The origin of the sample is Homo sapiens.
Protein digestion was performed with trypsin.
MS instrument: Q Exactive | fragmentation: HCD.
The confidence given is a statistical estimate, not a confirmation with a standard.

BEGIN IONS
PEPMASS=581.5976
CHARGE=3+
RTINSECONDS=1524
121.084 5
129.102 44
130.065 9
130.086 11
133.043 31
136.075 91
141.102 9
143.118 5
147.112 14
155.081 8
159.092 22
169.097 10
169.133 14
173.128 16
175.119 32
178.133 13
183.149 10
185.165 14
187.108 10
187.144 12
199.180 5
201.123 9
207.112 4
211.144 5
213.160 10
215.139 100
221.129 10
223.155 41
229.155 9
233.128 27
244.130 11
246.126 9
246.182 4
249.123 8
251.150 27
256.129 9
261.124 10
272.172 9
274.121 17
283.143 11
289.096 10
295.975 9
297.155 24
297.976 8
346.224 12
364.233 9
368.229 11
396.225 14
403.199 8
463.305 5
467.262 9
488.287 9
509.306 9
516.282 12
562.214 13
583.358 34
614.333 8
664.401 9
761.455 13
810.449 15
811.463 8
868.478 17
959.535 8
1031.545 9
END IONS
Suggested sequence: LC[Carbamidomethyl]C[Carbamidomethyl]QMC[Carbamidomethyl]EPGTFLVK
Reliability: 90%
Monoisotopic mass: 1741.7660 Da | Matched intensity: 18% | Backbone bonds with an ion: 6 of 13 | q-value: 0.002 | Protein match: CD27 antigen (CD27, P26842) | Protein positions: 38-51 | Species: Homo sapiens | Order taken from the database: L1-C2, C3-Q4, M5-E7, G9-L12
Explained peaks: y1-H2O+ = 129.102, y1-NH3+ = 130.086, imm(C(cam)) = 133.043, y1+ = 147.112, y2-NH3+ = 229.155, a2+ = 246.126, y2+ = 246.182, b2+ = 274.121, b4+ = 562.214, y6+ = 664.401, y7+ = 761.455